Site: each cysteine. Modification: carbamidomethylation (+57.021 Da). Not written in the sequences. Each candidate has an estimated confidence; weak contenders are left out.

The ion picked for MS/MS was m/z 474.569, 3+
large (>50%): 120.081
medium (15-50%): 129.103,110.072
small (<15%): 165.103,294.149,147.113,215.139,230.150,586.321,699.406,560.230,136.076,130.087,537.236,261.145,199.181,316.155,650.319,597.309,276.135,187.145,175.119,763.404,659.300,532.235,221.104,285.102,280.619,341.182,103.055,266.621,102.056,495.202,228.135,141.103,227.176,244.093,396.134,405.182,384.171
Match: FQM[Oxidation]HVLLNEM[Oxidation]K
Chance of being right: 99%
Alternatives: -
PTMs: oxidation on M3 and oxidation on M10
Molecular formula: C62H100N16O18S2
Matched intensity: 76%
Cleavages seen: 7 of 10
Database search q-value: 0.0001
Source protein: AMP deaminase 2 (AMPD2, Q01433)
Precursor neutral mass: 1420.685 Da
Explained peaks:
120.08 → imm F
129.10 → y1-18
110.07 → imm H
294.15 → y2
147.11 → y1
230.15 → y2-64
586.32 → y5-64
699.41 → y6-64
560.23 → b4
130.09 → y1-17
537.24 → y4
199.18 → int(LL-28)
650.32 → y5
276.14 → b2
763.40 → y6
659.30 → b5
532.24 → a4
285.10 → int(M[Oxidation]H)
280.62 → b4^2
102.06 → imm E
228.14 → int(LN)
227.18 → int(LL)
244.09 → int(NE)
405.18 → y3-18
384.17 → int(M[Oxidation]HV)

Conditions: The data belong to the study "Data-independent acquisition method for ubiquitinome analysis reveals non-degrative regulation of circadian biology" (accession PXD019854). The biological material was derived from Homo sapiens. Conditions of this sample: strain: U2OS; material: cells; treatment: MG132 (proteasome inhibitor); dose: 10 µM; time: 4 h; medium: DMEM with 10% fetal bovine serum; extract: diGly (K-ε-GG) antibody enrichment; fraction: pool P2. Enzyme: trypsin. Mass spectrometer: Q Exactive. Fragmentation method: HCD.